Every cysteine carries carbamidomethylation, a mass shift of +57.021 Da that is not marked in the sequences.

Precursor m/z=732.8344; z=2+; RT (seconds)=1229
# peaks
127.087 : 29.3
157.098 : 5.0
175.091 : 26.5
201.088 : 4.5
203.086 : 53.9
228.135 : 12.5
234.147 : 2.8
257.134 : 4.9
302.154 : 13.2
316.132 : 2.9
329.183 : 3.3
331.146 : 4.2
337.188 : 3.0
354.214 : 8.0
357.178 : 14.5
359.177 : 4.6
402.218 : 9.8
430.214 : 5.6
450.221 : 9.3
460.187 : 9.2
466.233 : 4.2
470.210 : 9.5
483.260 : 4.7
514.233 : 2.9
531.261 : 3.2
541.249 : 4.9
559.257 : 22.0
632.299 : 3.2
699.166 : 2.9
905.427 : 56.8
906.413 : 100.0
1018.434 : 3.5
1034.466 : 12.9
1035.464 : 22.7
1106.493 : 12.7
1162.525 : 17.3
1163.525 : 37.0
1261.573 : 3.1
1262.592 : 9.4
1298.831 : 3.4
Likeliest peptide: AMVGAEPETQ[+0.9840]SESK, probability 99%
Modified residues: deamidation on Q10; Explained intensity: 67%; Protein: Armadillo repeat-containing X-linked protein 4 (ARMCX4, Q5H9R4); Position in protein: 105-118; Measured neutral mass: 1463.654 Da
Peak labels: y8+ (906.413); b2+ (203.086); y11+ (1163.525); a2+ (175.091); y9+ (1035.464); b6+ (559.257); internal-VGAE (357.178); b3+ (302.154); y10+ (1106.493); internal-VGA (228.135); a5+ (402.218); y12+ (1262.592); y4+ (450.221); b5+ (430.214); internal-VG (157.098); b6-H2O+ (541.249); b4+ (359.177); internal-AE (201.088); y9-NH3+ (1018.434); a6+ (531.261); y2+ (234.147)

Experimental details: The specimen is from Homo sapiens. Proteins were cut into peptides with trypsin. Precursors were fragmented using HCD.